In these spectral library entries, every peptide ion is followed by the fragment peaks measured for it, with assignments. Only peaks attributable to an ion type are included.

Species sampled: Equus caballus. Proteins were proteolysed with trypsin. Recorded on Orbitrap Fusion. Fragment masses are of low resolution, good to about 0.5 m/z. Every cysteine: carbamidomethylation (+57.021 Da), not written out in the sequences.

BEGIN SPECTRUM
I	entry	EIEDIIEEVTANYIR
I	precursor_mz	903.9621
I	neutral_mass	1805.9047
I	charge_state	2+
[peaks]
737.39 100.0 (y(6))
1070.56 82.9 (b(9))
565.31 77.9 (y(4))
636.33 66.6 (y(5))
1094.48 46.8 (y(9))
738.37 46.1 (y(6) iso1)
1207.64 45.5 (y(10))
600.34 45.3 (b(5))
965.38 44.6 (y(8))
1171.57 38.0 (b(10))
1224.61 35.3 (b(11)-18)
836.43 33.5 (y(7))
451.31 28.9 (y(3))
637.38 27.0 (y(5) iso1)
1208.61 26.2 (y(10) iso1)
566.34 25.1 (y(4) iso1)
1172.58 23.3 (b(10) iso1)
1095.47 22.1 (y(9) iso1)
1071.49 21.8 (b(9) iso1)
487.20 21.6 (b(4))
966.50 17.8 (y(8) iso1)
582.22 17.1 (b(5)-18)
1153.48 16.0 (b(10)-18)
971.51 15.8 (b(8))
END SPECTRUM
Posterior probability: 99%

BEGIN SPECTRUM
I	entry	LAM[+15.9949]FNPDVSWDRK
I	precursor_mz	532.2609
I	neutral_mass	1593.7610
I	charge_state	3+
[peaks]
705.81 100.0 (y(11)^2)
632.53 57.9 (y(10)^2)
741.56 44.0 (y(12)^2)
496.42 21.7 (b(9)^2)
494.66 18.9 (y(12)^3)
470.93 16.3 (y(11)^3)
185.19 9.8 (b(2))
395.82 8.6 (y(6)^2)
559.01 7.4 (y(9)^2)
691.27 6.4 (y(5))
400.23 6.3 (y(3)-18)
501.73 6.2 (y(8)^2)
303.26 5.9 (y(2))
END SPECTRUM
Posterior probability: 99%

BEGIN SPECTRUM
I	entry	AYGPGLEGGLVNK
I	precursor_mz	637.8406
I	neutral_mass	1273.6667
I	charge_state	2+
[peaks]
628.59 100.0 (precursor-18^2)
520.95 96.9 (y(11)^2)
492.39 39.5 (y(10)^2)
716.60 30.1 (y(7))
602.38 23.7 (y(12)^2)
559.27 22.0 (b(6))
587.49 20.4 (y(6))
1040.60 17.3 (y(11))
688.35 12.0 (b(7))
983.58 11.8 (y(10))
261.24 9.2 (y(2))
END SPECTRUM
Posterior probability: 99%